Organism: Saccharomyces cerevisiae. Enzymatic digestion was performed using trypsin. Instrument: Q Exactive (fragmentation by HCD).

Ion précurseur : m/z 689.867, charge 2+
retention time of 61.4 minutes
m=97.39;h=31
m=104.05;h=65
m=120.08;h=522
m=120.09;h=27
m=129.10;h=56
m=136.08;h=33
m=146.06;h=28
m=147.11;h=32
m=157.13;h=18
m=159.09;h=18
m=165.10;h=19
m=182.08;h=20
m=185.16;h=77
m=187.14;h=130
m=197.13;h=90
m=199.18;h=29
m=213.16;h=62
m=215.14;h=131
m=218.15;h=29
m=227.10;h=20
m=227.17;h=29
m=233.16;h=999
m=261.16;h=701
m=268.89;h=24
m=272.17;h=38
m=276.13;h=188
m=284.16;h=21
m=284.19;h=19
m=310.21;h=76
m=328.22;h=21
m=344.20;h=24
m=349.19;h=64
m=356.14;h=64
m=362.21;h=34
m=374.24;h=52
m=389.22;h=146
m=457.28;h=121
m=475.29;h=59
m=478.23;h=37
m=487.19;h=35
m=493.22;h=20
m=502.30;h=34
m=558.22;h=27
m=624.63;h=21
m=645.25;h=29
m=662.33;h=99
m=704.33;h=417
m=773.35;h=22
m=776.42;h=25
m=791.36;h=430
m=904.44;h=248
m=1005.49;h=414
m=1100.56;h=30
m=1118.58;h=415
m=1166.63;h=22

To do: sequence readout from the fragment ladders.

The 2+ precursor ion, m/z 689.867, has neutral mass 1377.719 Da.

For the y series, read from the C-terminus and start from water plus a proton (19.018):
y1 147.11: +128.09 = K
y2 218.15: +71.04 = A
y3 349.19: +131.04 = M
y4 478.23: +129.04 = E
y6 704.33: +226.10 = a gap (could be E + P, in either order)
y7 791.36: +87.03 = S
y8 904.44: +113.08 = L/I
y9 1005.49: +101.05 = T
y10 1118.58: +113.09 = L/I
From the last y ion to the whole peptide (MH+): 260.15 = a gap (could be F + L/I, in either order)

b series, read from the N-terminus, starting from a proton (1.007):
b2 261.16: +260.15 = a gap (could be F + L/I, in either order)
b3 374.24: +113.08 = L/I
b4 475.29: +101.05 = T

Sequence with mass gaps: <gap 260.15>LTLS<gap 226.10>EMAK. I and L are not distinguished.

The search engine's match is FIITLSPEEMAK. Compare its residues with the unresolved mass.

Gap 260.15 -> FI (260.152)
Gap 226.10 -> PE (226.095)
The whole peptide comes to 1377.721 Da, against 1377.719 measured.

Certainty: almost certain, 99%
Explained peaks:
104.05	imm(M)
120.08	imm(F)
129.10	y1-H2O
147.11	y1
187.14	int(IT-CO)
197.13	int(IT-H2O)
199.18	int(II-CO)
215.14	int(IT)
218.15	y2
227.10	int(PE)
227.17	int(II)
233.16	a2
261.16	b2
310.21	int(IIT-H2O)
328.22	int(IIT)
349.19	y3
356.14	int(PEE)
374.24	b3
457.28	b4-H2O
475.29	b4
478.23	y4
487.19	int(PEEM)
558.22	int(PEEMA)
704.33	y6
773.35	y7-H2O
791.36	y7
904.44	y8
1005.49	y9
1100.56	y10-H2O
1118.58	y10